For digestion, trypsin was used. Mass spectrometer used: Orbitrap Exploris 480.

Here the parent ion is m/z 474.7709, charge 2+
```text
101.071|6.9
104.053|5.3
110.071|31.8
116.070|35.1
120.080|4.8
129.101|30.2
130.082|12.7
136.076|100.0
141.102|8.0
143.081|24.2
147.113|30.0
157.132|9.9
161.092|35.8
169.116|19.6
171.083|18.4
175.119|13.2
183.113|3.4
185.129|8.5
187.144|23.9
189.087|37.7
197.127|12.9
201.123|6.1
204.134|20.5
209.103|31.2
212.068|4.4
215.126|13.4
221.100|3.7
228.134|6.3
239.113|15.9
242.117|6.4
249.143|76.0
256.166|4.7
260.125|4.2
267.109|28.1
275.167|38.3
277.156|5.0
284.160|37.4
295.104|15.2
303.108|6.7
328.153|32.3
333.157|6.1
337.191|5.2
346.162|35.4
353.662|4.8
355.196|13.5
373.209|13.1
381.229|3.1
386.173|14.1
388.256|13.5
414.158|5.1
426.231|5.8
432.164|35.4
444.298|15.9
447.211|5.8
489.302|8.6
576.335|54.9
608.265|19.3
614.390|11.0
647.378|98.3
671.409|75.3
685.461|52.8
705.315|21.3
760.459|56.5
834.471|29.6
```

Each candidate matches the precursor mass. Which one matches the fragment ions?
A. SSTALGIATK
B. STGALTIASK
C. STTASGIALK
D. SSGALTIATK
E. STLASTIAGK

E: STLASTIAGK. Matching the b and y ions to the spectrum gives 2 for A, 3 for B, 3 for C, 1 for D and 10 for E.

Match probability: 0.99
Fragment assignments: 147.113 y1 | 204.134 y2 | 275.167 y3 | 388.256 y4 | 489.302 y5 | 576.335 y6 | 647.378 y7 | 760.459 y8 | 189.087 b2 | 373.209 b4 | 129.101 y1-H2O | 284.160 b3-H2O | 355.196 b4-H2O | 161.092 a2 | 260.125 int(AST)